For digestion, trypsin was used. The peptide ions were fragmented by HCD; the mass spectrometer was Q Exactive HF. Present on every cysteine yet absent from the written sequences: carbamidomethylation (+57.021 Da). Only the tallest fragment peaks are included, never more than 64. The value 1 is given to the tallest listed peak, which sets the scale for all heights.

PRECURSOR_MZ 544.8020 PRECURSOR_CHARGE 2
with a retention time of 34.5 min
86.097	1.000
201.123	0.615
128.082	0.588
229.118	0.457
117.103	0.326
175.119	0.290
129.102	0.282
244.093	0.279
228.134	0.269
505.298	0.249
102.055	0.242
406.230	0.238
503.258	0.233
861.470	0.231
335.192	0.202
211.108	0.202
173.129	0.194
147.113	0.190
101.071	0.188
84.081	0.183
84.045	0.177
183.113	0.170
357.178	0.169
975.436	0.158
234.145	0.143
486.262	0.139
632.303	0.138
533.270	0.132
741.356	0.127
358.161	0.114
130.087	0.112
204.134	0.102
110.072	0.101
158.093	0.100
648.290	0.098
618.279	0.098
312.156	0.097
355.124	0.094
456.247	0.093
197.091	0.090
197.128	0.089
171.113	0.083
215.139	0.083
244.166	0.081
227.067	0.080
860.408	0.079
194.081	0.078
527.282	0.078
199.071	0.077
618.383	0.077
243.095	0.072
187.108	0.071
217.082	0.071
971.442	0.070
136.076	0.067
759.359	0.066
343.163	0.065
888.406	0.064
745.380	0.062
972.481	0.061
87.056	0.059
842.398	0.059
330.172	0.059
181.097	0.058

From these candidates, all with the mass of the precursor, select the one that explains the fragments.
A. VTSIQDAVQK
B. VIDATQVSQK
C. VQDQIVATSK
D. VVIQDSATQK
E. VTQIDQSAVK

C, VQDQIVATSK. Number of matched b and y ions: 2 for A, 1 for B, 9 for C, 1 for D and 2 for E.

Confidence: near certain
Peak assignments:
  147.113 y1
  234.145 y2
  335.192 y3
  406.230 y4
  505.298 y5
  618.383 y6
  861.470 y8
  228.134 b2
  343.163 b3
  129.102 y1-H2O
  130.087 y1-NH3
  486.262 y9-H2O 2+
  211.108 b2-NH3
  357.178 int DQI
  456.247 int DQIV
  84.045 imm. Q-NH3
  84.081 imm. K-NH3
  86.097 imm. L/I
  101.071 imm. Q